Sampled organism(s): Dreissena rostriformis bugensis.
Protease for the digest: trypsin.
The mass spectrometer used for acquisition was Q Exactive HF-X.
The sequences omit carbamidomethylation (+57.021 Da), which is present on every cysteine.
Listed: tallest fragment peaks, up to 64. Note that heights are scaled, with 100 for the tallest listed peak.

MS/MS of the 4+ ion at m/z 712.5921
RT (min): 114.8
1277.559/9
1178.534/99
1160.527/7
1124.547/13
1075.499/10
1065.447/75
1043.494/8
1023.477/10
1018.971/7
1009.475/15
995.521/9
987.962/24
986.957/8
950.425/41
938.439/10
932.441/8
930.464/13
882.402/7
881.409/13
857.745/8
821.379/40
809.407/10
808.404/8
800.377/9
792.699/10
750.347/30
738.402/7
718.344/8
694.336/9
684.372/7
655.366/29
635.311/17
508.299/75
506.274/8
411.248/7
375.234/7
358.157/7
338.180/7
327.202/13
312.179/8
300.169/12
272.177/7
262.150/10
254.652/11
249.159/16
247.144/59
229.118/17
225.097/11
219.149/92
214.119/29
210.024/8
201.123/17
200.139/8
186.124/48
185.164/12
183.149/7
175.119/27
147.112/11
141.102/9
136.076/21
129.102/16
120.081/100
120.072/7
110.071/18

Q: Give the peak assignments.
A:
- y1, 175.119
- y2, 312.179
- y3, 411.248
- y4, 508.299
- y4^2, 254.652
- y5, 655.366
- y17^2, 1018.971
- y18^2, 1075.499
- b2, 214.119
- b3, 327.202
- b14^2, 800.377
- b16^2, 930.464
- b17^2, 987.962
- b18^2, 1023.477
- y6-CH4SO, 738.402
- y17-CH4SO^2, 986.957
- y20-H2O^2, 1178.534
- a2, 186.124
- int LD-CO, 201.123
- int SH, 225.097
- int LD, 229.118
- int SHL, 338.180
- H immonium, 110.071
- F immonium, 120.081

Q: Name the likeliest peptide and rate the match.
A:
#1 NVLFSHLDDAERSDIFDAM(ox)FPVHR (almost certain)

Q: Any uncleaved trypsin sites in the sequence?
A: 1, after R12.

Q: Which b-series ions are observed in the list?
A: b2, b3, b14, b16, b17 and b18.

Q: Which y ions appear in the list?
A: y1, y2, y3, y4, y5, y17 and y18.